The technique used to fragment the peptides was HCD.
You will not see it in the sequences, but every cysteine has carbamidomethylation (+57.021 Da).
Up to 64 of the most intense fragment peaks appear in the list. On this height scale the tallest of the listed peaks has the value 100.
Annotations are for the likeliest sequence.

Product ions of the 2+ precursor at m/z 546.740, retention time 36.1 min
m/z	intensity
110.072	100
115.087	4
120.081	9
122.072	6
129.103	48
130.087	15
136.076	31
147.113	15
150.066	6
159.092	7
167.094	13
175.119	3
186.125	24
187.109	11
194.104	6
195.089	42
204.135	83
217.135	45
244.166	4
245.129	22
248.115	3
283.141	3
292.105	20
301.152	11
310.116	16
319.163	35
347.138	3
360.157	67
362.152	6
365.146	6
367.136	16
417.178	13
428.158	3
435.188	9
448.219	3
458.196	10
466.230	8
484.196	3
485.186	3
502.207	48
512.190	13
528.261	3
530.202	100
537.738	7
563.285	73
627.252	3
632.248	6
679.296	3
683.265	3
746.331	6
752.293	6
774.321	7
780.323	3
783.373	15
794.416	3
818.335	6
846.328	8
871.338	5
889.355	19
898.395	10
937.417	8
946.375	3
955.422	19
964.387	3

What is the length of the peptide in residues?
Length: 10 residues.

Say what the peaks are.
110.072 is H immonium, 120.081 is F immonium, 129.103 is y1-H2O, 130.087 is y1-NH3, 136.076 is Y immonium, 147.113 is y1, 167.094 is a2, 186.125 is y2-H2O, 187.109 is y2-NH3, 195.089 is b2, 204.135 is y2, 217.135 is int. PF-CO, 245.129 is int. PF, 292.105 is b3-H2O, 301.152 is y3-H2O, 310.116 is b3, 319.163 is y3, 360.157 is int. PFD, 367.136 is b4, 417.178 is int. PFDG, 448.219 is y4-H2O, 466.230 is y4, 502.207 is a5, 512.190 is b5-H2O, 530.202 is b5, 537.738 is precursor-H2O²⁺, 563.285 is y5, 627.252 is b6, 746.331 is a7, 774.321 is b7, 783.373 is y7, 871.338 is b8-H2O, 889.355 is b8, 898.395 is y8, 937.417 is y9-H2O, 946.375 is b9, 955.422 is y9

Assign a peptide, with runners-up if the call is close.
1) HGDGYPFDGK (confidence 90%)

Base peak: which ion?
At m/z 530.202 the ion is b5, which denotes the first 5 residues (HGDGY), charge 1+.